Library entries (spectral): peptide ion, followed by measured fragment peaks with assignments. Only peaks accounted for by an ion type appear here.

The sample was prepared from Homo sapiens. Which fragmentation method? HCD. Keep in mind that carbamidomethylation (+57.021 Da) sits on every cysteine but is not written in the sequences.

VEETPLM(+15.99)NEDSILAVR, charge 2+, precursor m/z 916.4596
mz[175.119]=14 y1
mz[201.124]=11 a2
mz[213.088]=3 internal ET-H2O
mz[229.119]=25 b2
mz[231.097]=3 internal ET
mz[259.091]=2 internal EE
mz[274.189]=3 y2
mz[345.226]=15 y3
mz[358.162]=5 b3
mz[360.142]=3 internal EET
mz[458.311]=9 y4
mz[459.209]=17 b4
mz[571.395]=3 y5
mz[582.287]=3 y10(2+)
mz[655.362]=12 y12-CH4SO(2+)
mz[658.430]=5 y6
mz[687.358]=100 y12(2+)
mz[737.881]=26 y13(2+)
mz[773.447]=9 y7
mz[907.449]=5 precursor-H2O(2+)
mz[1016.542]=20 y9
mz[1163.587]=16 y10
mz[1276.665]=3 y11
mz[1309.720]=15 y12-CH4SO
mz[1373.708]=41 y12
Probability correct: 99%